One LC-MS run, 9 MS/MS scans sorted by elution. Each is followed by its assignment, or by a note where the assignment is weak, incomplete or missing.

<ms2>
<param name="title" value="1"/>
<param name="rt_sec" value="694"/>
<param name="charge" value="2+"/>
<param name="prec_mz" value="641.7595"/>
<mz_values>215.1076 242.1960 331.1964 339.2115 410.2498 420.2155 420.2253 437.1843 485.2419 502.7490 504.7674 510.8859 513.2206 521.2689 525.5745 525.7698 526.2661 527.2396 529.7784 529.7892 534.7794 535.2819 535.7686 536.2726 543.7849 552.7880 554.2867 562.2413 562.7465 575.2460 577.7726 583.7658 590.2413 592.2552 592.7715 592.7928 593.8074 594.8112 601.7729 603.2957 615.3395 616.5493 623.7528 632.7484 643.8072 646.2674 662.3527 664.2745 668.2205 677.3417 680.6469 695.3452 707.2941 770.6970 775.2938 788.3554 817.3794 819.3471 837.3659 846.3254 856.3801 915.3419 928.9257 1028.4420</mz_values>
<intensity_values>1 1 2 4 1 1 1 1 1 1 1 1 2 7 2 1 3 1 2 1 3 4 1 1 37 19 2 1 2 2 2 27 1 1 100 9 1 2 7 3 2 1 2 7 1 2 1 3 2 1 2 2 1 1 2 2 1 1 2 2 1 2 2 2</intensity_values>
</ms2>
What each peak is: 242.20: a(2); 339.21: b(3)-H3PO4; 410.25: b(4)-H3PO4; 420.22: y(4); 437.18: b(3); 521.27: y(5); 592.77: p-H3PO4 2+; 632.75: p-H2O 2+; 664.27: b(6)-H3PO4; 775.29: y(7); 846.33: y(8); 915.34: y(9)-H3PO4; 1028.44: y(10)-H3PO4
Suggested sequence: RLS(ph)ASS(ph)TGSTR
Probability correct: 0.70
Other possibilities: RLS(ph)AS(ph)STGSTR 0.25
Same sequence; the site is what is uncertain.

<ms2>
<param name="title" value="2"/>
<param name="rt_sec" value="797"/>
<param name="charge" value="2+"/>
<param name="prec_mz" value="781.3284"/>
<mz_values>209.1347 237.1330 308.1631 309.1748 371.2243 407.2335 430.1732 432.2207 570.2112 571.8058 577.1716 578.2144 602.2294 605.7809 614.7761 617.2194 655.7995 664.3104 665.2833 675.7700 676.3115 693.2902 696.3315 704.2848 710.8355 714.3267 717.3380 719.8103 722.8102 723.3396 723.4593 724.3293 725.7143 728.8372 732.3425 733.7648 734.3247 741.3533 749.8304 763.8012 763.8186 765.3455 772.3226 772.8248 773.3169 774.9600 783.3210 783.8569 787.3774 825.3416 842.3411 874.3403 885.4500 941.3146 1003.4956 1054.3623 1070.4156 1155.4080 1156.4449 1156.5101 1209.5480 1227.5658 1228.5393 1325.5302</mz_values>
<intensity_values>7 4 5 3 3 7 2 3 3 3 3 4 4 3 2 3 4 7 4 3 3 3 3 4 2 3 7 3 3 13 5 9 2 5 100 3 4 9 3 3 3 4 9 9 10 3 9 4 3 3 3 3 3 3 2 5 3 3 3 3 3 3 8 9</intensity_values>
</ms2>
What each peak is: 209.13: a(2); 237.13: b(2); 308.16: b(3); 371.22: VAVT internal; 407.23: b(4); 578.21: y(9) 2+; 704.28: y(12)-NH3 2+; 732.34: p-H3PO4 2+; 772.32: p-H2O 2+; 772.82: p-NH3 2+; 842.34: y(7)-H3PO4; 1054.36: y(8); 1155.41: y(9); 1156.51: y(10)-H3PO4; 1227.57: y(11)-H3PO4; 1325.53: y(11)
Suggested sequence: HVAVTNMNEHS(ph)SR
Probability correct: 0.45
Other possibilities: HVAVTNMNEHSS(ph)R 0.45
Same sequence; the site is what is uncertain.

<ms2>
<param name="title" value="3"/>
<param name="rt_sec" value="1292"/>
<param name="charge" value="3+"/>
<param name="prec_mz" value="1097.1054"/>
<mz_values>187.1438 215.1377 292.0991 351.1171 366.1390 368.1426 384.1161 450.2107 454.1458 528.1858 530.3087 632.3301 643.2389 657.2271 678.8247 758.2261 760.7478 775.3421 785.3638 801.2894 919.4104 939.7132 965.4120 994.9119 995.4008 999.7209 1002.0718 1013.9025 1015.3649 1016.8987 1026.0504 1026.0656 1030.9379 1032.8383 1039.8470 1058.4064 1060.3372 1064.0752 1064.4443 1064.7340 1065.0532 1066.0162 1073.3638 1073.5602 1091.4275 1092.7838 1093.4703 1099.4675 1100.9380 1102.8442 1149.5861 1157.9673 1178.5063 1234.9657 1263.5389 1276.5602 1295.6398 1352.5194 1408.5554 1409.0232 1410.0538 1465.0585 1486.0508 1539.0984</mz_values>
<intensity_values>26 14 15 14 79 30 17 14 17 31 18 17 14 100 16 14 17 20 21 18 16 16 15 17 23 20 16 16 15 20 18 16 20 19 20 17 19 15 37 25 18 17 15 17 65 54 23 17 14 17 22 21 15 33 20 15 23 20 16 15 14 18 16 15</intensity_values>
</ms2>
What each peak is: 187.14: a(2); 215.14: b(2); 450.21: y(4); 965.41: b(9); 994.91: b(19)-NH3 2+; 1064.44: p-H3PO4 3+; 1091.43: p-NH3 3+; 1093.47: b(10); 1099.47: y(10)-H3PO4; 1234.97: y(23) 2+; 1409.02: y(26) 2+; 1465.06: y(27)-NH3 2+
Suggested sequence: TIEENSFGSQTHEAASNSDSS(ph)HEGQEESSK
Probability correct: 0.20
Other possibilities: TIEENSFGSQTHEAASNSDS(ph)SHEGQEESSK 0.10; TIEENSFGSQTHEAASNS(ph)DSSHEGQEESSK 0.10; TIEENSFGSQTHEAAS(ph)NSDSSHEGQEESSK 0.05
Same sequence; the site is what is uncertain.

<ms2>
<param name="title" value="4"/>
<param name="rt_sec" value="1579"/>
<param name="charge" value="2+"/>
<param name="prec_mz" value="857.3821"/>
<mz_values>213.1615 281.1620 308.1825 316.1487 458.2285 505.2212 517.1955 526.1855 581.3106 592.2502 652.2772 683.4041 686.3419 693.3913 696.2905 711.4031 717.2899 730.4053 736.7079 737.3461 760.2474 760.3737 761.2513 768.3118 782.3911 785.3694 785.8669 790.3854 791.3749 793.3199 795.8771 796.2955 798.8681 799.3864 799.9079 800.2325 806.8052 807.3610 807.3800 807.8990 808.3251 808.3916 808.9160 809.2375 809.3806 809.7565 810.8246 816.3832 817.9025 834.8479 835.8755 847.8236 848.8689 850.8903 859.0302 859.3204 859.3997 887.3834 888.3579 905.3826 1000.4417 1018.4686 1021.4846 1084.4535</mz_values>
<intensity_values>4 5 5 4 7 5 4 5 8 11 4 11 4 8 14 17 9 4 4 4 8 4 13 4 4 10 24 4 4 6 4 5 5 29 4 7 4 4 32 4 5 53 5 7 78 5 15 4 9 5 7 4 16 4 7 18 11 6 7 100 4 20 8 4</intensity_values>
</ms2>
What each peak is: 505.22: y(4); 526.19: b(4); 592.25: y(5); 696.29: b(6); 711.40: b(7)-H3PO4; 791.37: b(7)-H2O; 793.32: y(14) 2+; 808.33: y(7); 808.39: p-H3PO4 2+; 809.38: b(7); 848.87: p-NH3 2+; 887.38: y(8)-H2O; 888.36: y(8)-NH3; 905.38: y(8); 1000.44: y(9)-H2O; 1018.47: y(9)
Suggested sequence: KT(ph)SEGIIPTDSDNEK
Probability correct: 0.55
Other possibilities: KTS(ph)EGIIPTDSDNEK 0.45
Same sequence; the site is what is uncertain.

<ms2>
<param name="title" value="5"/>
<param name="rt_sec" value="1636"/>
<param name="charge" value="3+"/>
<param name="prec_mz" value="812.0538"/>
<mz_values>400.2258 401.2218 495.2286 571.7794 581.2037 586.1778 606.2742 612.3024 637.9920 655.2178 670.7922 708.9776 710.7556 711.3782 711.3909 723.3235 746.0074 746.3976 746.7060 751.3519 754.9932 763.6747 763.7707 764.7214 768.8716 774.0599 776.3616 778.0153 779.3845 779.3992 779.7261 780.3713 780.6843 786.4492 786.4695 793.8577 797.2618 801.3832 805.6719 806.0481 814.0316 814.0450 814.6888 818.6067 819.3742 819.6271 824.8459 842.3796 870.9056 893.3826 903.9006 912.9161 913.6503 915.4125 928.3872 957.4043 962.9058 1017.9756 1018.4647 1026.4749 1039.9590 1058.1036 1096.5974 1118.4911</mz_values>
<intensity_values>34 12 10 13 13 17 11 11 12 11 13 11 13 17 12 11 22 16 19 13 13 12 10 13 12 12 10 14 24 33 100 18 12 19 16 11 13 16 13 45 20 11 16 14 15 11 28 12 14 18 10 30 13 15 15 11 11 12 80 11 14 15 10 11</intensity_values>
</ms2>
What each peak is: 400.23: y(3); 612.30: y(5); 711.39: b(13)-H3PO4 2+; 746.01: y(19) 3+; 779.40: p-H3PO4 3+; 786.47: b(7); 806.05: p-H2O 3+; 824.85: y(14) 2+; 893.38: y(15) 2+; 912.92: y(16)-H3PO4 2+; 915.41: y(8); 1017.98: b(18) 2+; 1018.46: y(17) 2+; 1118.49: y(19) 2+
Suggested sequence: VVLSLHHPPDRTS(ph)DSTPDPQR
Probability correct: 0.70
Other possibilities: VVLSLHHPPDRT(ph)SDSTPDPQR 0.15
Same sequence; the site is what is uncertain.

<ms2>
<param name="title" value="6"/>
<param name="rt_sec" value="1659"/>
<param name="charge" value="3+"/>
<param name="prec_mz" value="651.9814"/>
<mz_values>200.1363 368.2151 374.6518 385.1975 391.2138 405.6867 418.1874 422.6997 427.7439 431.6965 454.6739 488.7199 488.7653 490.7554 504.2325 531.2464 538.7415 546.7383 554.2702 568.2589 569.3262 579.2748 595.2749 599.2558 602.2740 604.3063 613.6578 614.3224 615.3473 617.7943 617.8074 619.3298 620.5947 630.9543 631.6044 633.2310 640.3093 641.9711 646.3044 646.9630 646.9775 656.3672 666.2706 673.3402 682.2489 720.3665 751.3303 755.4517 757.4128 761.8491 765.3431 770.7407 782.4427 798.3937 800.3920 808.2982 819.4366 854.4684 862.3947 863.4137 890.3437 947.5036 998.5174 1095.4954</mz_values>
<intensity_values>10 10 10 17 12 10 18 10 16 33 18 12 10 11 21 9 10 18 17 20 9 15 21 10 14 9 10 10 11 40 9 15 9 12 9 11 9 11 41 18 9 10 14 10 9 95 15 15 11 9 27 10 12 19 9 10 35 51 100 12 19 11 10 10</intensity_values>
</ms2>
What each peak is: 391.21: b(7)-H3PO4 2+; 431.70: b(7)-NH3 2+; 504.23: b(8) 2+; 568.26: b(9) 2+; 617.79: b(10) 2+; 619.33: p-H3PO4 3+; 646.30: p-NH3 3+; 656.37: y(6)-CH4SO; 720.37: y(6); 751.33: b(6); 819.44: y(7); 862.39: b(7)-NH3; 947.50: y(8)
Suggested sequence: RKDS(ph)AIQQQVANLQM(ox)K
Probability correct: 0.90

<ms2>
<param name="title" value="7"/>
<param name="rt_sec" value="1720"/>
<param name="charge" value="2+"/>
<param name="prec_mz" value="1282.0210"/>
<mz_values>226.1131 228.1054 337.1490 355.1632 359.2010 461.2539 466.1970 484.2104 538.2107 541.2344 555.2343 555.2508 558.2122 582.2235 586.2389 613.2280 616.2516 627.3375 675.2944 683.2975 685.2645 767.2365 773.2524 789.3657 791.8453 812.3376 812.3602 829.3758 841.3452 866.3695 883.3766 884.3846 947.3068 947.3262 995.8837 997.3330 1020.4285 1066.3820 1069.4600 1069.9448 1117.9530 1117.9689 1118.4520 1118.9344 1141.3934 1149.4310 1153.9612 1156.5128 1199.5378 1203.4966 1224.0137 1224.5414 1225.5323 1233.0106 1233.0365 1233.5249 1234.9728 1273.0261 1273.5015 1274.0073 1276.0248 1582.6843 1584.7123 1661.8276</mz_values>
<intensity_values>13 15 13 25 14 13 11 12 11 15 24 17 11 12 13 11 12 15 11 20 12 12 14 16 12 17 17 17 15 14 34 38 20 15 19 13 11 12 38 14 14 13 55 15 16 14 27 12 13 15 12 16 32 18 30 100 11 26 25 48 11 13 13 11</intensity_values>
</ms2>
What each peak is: 359.20: y(3); 555.23: b(6); 613.23: y(5); 675.29: y(6)-H3PO4; 683.30: b(7); 773.25: y(6); 791.85: y(15)-H3PO4 2+; 812.34: b(8); 883.38: b(9); 884.38: b(9) 13C; 947.33: y(8); 995.88: y(18)-H2O 2+; 1020.43: y(19)-H3PO4 2+; 1066.38: y(9)-H2O; 1117.95: y(20) 2+; 1141.39: y(10); 1156.51: y(11)-H3PO4; 1233.04: p-H3PO4 2+; 1273.03: p-H2O 2+; 1273.50: p-NH3 2+; 1274.01: p-NH3 2+ 13C; 1582.68: y(15)-H3PO4
Suggested sequence: GAEAPEQEAPEEALGHSSC(cam)SS(ph)PSR
Probability correct: 0.85
Other possibilities: GAEAPEQEAPEEALGHSSC(cam)S(ph)SPSR 0.10
Same sequence; the site is what is uncertain.

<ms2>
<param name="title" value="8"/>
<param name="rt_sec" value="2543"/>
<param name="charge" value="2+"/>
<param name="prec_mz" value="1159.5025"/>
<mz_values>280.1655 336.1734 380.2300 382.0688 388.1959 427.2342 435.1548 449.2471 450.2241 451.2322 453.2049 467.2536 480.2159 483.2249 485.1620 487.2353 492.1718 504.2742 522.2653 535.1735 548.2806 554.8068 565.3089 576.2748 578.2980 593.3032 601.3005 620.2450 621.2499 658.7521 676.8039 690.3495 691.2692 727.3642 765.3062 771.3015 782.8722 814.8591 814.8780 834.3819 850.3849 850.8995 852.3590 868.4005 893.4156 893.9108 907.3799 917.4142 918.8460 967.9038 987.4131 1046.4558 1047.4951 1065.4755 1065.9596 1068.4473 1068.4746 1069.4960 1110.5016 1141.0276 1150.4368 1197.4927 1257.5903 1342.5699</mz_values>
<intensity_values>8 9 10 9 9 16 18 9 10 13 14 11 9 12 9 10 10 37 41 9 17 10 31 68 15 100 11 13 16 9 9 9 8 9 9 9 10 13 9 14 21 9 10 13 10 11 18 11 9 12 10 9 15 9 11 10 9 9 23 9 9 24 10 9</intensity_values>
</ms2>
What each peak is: 435.15: b(4); 451.23: b(5)-H3PO4; 504.27: y(4); 522.27: b(6)-H3PO4; 593.30: b(7)-H3PO4; 601.30: y(5)-H2O; 620.25: b(6); 690.35: b(8)-H3PO4; 691.27: b(7); 771.30: b(8)-NH3; 834.38: y(7); 1047.50: y(19) 2+; 1068.47: y(9); 1110.50: p-H3PO4 2+; 1197.49: y(10)
Suggested sequence: GS(ph)PLNAAPYGIESM(ox)SQDTEVR
Probability correct: 0.90

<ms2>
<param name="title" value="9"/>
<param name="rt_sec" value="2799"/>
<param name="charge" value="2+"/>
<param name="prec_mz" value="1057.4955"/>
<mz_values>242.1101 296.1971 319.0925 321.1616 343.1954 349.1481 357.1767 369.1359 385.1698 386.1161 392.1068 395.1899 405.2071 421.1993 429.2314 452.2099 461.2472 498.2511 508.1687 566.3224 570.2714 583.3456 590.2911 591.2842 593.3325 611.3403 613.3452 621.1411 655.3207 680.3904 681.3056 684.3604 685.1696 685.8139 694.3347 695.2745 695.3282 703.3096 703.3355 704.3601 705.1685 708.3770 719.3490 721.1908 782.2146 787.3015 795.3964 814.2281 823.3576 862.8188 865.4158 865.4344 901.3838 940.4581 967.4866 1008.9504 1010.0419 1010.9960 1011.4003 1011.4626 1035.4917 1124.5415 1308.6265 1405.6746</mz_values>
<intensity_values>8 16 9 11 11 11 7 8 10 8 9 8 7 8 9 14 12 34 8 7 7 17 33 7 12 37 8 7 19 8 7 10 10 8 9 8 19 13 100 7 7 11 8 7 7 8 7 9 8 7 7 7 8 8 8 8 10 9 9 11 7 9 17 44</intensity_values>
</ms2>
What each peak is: 296.20: b(3)-H2O; 429.23: b(4); 461.25: y(4); 498.25: b(5)-H3PO4; 590.29: y(5); 611.34: b(6)-H3PO4; 694.33: y(13)-H2O 2+; 703.34: y(13) 2+; 865.42: y(7); 1124.54: y(10); 1308.63: y(12); 1405.67: y(13)
Suggested sequence: LLSDS(ph)LPPSTGTFQEAQSR
Probability correct: 0.70
Other possibilities: LLS(ph)DSLPPSTGTFQEAQSR 0.20
Same sequence; the site is what is uncertain.

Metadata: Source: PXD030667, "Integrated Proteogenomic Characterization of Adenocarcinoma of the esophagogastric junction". The biological material was derived from Homo sapiens. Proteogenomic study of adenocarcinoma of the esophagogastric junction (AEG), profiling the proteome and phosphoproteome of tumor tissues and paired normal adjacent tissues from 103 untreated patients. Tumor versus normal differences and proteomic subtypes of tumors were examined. The protease here was trypsin. Mass spectrometer: autoflex.